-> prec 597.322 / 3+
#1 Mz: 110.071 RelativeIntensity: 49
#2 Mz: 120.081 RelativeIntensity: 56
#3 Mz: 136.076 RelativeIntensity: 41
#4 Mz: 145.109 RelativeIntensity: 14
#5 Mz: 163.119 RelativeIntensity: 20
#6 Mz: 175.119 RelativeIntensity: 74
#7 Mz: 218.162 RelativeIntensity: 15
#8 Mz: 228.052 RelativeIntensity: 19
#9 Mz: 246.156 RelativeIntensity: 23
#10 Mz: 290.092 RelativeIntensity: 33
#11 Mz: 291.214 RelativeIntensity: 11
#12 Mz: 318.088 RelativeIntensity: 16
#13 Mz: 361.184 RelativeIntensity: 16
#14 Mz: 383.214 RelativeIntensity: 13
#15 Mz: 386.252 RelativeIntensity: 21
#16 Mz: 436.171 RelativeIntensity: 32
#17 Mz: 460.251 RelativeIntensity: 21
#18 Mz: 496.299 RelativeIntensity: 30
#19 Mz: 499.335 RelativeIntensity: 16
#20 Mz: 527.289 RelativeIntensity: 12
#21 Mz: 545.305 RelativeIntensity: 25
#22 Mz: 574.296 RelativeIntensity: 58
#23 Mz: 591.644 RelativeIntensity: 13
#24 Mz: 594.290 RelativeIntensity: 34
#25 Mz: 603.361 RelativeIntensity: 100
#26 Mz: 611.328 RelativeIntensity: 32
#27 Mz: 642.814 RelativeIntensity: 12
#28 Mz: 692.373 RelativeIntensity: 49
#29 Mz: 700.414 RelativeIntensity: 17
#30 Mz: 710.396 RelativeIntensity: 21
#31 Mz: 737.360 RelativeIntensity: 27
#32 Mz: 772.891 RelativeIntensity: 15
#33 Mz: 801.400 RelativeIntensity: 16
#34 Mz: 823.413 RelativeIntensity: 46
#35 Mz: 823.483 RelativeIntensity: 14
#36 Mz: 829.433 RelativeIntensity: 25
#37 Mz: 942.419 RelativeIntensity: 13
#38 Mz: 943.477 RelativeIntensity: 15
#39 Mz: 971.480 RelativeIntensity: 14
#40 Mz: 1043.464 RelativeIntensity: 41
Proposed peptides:
  (itraq4)-ALGISNFNHFQIER, secure, 98%
Modified residues: an iTRAQ 4-plex tag on the N-terminus | Matched intensity: 38% | Cleavages seen: 8 of 13 | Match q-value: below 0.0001 | Organism: Mus musculus | Measured neutral mass: 1788.944 Da
Ion assignments:
175.119	y1 +R
545.305	y4 +QIE
692.373	y5 +F
829.433	y6 +H
943.477	y7 +N
386.252	b3 +(itraq4)-ALG
499.335	b4 +I
700.414	b6 +SN
527.289	y4-H2O
594.290	y9-NH3++
591.644	parent-NH3+++
110.071	Imm-H
120.081	Imm-F
145.109	cleaved tag
Likely interfering peptide: (itraq4)-TDVNYTQLVDLHAR (3+, m/z 596.98): y2 246.156, b2 361.184, y3 383.214, b3 460.251, y4 496.299, b4 574.296, y5 611.328, y6 710.396, b5 737.360, y7 823.483

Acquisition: The origin of the sample is Mus musculus. Sample conditions: material: sperm; itraq mix: Cmtm4 knockout and wild type. Proteins were proteolysed with trypsin. The measurements were made on Q Exactive.